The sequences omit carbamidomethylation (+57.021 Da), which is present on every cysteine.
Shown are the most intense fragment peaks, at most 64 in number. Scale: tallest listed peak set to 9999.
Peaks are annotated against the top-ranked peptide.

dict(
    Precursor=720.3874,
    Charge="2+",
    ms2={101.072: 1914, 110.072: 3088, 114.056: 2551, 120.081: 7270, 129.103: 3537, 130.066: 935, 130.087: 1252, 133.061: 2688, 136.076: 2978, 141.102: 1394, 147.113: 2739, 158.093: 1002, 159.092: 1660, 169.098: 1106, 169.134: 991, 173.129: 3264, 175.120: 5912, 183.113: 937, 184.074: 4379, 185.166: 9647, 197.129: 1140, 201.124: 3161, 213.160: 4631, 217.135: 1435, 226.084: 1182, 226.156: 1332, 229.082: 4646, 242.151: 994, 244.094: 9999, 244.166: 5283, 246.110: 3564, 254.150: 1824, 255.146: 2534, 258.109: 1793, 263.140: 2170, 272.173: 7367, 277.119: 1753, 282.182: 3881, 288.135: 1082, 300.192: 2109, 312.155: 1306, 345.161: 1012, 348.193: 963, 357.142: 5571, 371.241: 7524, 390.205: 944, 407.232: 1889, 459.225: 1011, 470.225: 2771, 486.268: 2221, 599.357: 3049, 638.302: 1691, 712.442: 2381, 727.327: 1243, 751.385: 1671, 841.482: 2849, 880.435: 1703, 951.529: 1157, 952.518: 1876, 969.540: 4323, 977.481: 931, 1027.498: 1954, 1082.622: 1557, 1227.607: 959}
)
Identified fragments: 120.081 (imm(F)) | 129.103 (y1-18) | 130.087 (y1-17) | 136.076 (imm(Y)) | 147.113 (y1) | 185.166 (a2) | 213.160 (b2) | 226.156 (y2-18) | 244.166 (y2) | 282.182 (b3-18) | 300.192 (b3) | 345.161 (int(LCA)) | 348.193 (int(SLF)) | 390.205 (y3-17) | 407.232 (y3) | 638.302 (y5) | 751.385 (y6) | 880.435 (y7) | 1027.498 (y8) | 1227.607 (y10)
Peptide matches:
  VLSLFELCAYPK (confidence 99%)
Modifications: only the fixed ones
Theoretical neutral mass: 1438.7530 Da
Precursor error: +5.0 ppm
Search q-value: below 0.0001
Source protein: Pyridine nucleotide-disulfide oxidoreductase (ndi-1, Q7RXQ5)
Observed mass: 1438.760 Da

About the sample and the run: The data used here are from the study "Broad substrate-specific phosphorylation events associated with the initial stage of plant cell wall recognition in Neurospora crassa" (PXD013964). Source organism: Neurospora crassa. Sample conditions: strain: FGSC 2489; genotype: wild type; medium: Vogel's salts, pre-grown on 2% sucrose; treatment: D-xylose; dose: 2 mM; time: 2 minute. The proteins had been digested by trypsin. Source instrument: Q Exactive.